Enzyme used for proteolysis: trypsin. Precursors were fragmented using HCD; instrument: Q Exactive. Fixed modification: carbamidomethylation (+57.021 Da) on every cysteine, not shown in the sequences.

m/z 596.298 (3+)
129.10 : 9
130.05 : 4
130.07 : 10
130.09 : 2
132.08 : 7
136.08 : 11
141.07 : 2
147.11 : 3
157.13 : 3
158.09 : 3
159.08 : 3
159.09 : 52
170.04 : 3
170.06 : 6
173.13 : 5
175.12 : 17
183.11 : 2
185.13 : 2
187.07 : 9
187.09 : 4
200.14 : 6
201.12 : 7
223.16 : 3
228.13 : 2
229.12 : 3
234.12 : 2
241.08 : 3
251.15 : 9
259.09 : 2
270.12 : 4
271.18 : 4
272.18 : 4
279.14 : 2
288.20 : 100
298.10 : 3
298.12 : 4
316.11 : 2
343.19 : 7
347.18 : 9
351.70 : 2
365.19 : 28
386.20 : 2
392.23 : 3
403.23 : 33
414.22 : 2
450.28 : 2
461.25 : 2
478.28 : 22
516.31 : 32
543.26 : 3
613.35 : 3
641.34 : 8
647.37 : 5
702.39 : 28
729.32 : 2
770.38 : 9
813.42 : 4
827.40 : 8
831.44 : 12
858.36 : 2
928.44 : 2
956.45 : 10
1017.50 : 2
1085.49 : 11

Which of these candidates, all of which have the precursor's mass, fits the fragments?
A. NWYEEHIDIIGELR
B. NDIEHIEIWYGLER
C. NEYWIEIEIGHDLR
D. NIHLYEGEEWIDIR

Result: D, NIHLYEGEEWIDIR.

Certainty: very high, 99%
Ion assignments: {"imm(Y)": 136.08, "y1-NH3": 158.09, "internal-EG-CO": 159.08, "imm(W)": 159.09, "y1": 175.12, "internal-EG": 187.07, "a2": 200.14, "internal-ID-CO": 201.12, "internal-IH-CO": 223.16, "b2": 228.13, "internal-ID": 229.12, "internal-EE-H2O": 241.08, "internal-IH": 251.15, "internal-EE": 259.09, "y2-NH3": 271.18, "y2": 288.20, "internal-EGE-H2O": 298.10, "internal-EGE": 316.11, "y5-NH3++": 343.19, "b3-H2O": 347.18, "y5++": 351.70, "b3": 365.19, "y3-NH3": 386.20, "y3": 403.23, "internal-HLY": 414.22, "a4": 450.28, "b4-NH3": 461.25, "b4": 478.28, "y4": 516.31, "internal-HLYE": 543.26, "a5": 613.35, "b5": 641.34, "y5": 702.39, "b6": 770.38, "y6-H2O": 813.42, "b7": 827.40, "y6": 831.44, "b8": 956.45, "y8": 1017.50, "b9": 1085.49}